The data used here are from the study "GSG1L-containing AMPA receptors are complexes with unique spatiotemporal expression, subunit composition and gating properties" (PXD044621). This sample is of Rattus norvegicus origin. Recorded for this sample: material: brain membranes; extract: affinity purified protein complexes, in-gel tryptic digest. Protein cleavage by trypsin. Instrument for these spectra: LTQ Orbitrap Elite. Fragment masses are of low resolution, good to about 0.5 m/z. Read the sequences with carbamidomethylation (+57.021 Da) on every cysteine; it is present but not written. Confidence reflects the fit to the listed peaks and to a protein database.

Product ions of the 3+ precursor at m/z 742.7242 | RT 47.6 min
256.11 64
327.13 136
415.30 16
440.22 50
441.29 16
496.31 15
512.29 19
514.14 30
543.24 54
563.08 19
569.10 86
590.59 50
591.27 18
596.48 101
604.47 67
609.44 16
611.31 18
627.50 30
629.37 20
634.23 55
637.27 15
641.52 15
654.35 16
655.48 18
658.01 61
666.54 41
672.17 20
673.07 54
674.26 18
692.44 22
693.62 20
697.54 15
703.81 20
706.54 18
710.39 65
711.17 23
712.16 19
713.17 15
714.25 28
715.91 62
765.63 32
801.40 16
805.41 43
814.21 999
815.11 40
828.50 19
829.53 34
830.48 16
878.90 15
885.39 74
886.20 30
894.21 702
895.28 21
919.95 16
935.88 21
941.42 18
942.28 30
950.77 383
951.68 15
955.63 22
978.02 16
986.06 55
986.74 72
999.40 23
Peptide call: (fo)-NLALCPANHAPLREQGAIPR
Estimated probability: 85%
Mods: formylation on the N-terminus
Monoisotopic mass: 2225.1488 Da
Matched intensity: 66%
Bond coverage: 8 of 19
Protein: Catenin beta-1 (Ctnnb1, Q9WU82)
Protein positions: 516-535
Precursor neutral mass: 2225.151 Da
Order not shown by the fragments: N1-L2, A7-N8, P11-R20
Ions assigned: y15 2+ 814.21, y16 2+ 894.21, y17 2+ 950.77, b3 327.13, y16 3+ 596.48, y10 2+ 569.10, y11 2+ 604.47, b2 256.11, y18 2+ 986.06, y12 2+ 673.07, b4 440.22, y14 2+ 765.63, b4 isotope 441.29